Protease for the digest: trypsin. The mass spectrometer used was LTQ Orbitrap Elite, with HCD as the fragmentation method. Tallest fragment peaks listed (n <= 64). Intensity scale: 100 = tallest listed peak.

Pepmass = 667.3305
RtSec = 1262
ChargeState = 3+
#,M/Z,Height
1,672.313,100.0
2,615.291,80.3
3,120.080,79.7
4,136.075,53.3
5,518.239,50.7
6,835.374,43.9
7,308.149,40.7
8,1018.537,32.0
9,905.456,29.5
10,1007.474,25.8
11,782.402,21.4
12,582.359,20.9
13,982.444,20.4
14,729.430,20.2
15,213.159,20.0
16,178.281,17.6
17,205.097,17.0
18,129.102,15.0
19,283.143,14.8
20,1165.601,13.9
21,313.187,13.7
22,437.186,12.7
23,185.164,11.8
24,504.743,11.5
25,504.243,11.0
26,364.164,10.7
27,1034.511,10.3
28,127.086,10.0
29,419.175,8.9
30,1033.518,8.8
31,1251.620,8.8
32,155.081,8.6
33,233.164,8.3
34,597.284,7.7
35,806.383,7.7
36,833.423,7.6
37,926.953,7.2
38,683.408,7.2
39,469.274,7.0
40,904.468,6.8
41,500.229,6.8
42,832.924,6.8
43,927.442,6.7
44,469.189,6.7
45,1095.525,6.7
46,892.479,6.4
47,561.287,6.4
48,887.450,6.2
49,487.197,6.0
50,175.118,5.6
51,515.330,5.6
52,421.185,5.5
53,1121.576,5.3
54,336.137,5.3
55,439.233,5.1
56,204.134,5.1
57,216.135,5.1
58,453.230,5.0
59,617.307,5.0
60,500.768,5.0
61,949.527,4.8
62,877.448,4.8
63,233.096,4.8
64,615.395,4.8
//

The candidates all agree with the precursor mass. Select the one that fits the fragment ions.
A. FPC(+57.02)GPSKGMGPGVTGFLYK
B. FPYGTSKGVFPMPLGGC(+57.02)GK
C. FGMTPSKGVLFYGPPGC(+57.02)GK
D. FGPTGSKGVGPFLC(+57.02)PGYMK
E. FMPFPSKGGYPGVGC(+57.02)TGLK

(C)
Matched b and y ions: 2 for A, 5 for B, 23 for C, 3 for D and 2 for E.

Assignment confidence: secure
Fragment ions: 120.080 imm(F) | 127.086 internal-GP-CO | 129.102 y1-H2O | 136.075 imm(Y) | 155.081 internal-GP | 185.164 internal-VL-CO | 204.134 y2 | 205.097 b2 | 213.159 internal-VL | 216.135 internal-SK | 233.096 internal-MT | 308.149 y6²⁺ | 313.187 internal-PSK | 336.137 b3 | 364.164 y3 | 419.175 b4-H2O | 421.185 y4 | 437.186 b4 | 453.230 b9²⁺ | 469.189 internal-PPGC(+57.02)G | 469.274 internal-PSKGV | 500.768 b10-H2O²⁺ | 518.239 y5 | 582.359 internal-PSKGVL | 615.291 y6 | 672.313 y7 | 782.402 y15²⁺ | 806.383 b8 | 832.924 y16²⁺ | 833.423 y16²⁺ 13C | 835.374 y8 | 887.450 b9-H2O | 905.456 b9 | 926.953 y18²⁺ | 927.442 b18²⁺ | 982.444 y9 | 1018.537 b10 | 1095.525 y10 | 1165.601 b11 | 1251.620 y12